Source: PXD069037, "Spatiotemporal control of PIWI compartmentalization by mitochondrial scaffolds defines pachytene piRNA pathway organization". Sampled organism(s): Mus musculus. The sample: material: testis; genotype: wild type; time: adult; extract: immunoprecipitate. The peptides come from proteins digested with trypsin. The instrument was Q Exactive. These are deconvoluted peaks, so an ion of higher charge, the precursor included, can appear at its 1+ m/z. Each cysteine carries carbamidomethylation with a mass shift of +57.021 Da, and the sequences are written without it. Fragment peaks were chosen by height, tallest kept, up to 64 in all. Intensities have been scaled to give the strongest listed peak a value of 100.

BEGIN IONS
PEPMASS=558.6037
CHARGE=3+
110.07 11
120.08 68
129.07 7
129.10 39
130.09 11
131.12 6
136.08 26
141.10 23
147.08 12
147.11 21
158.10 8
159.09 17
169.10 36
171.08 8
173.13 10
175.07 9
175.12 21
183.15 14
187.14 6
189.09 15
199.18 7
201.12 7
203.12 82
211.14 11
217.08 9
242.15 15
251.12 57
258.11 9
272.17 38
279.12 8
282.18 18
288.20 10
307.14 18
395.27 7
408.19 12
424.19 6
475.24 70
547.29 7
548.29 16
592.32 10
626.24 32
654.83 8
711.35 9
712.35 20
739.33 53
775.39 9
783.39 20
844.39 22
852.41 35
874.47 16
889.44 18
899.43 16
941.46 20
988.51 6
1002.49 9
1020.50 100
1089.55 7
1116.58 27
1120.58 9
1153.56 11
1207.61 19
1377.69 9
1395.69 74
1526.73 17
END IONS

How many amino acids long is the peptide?
It has 15 residues.

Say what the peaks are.
147.11 → y1
307.14 → y2
408.19 → y3
1120.58 → y10
1207.61 → y11
654.83 → y12++
1395.69 → y13
1526.73 → y14
279.12 → b2
129.10 → y1-H2O
130.09 → y1-NH3
1377.69 → y13-H2O
251.12 → a2
120.08 → imm F

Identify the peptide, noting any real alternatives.
FMSTSVGDRVSVTCK, 99%

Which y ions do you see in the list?
y1, y2, y3, y10, y11, y12, y13 and y14.

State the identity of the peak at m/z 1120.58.
What appears at m/z 1120.58 is y10, namely the last 10 residues (VGDRVSVTCK), charge 1+.

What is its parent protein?
Immunoglobulin kappa variable 6-15 (Igkv6-15, A0A140T8M5), residues 30 to 44 (shared; other genes: 1).

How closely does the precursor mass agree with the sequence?
Theoretical m/z = 558.6044, thus error = -1.2 ppm.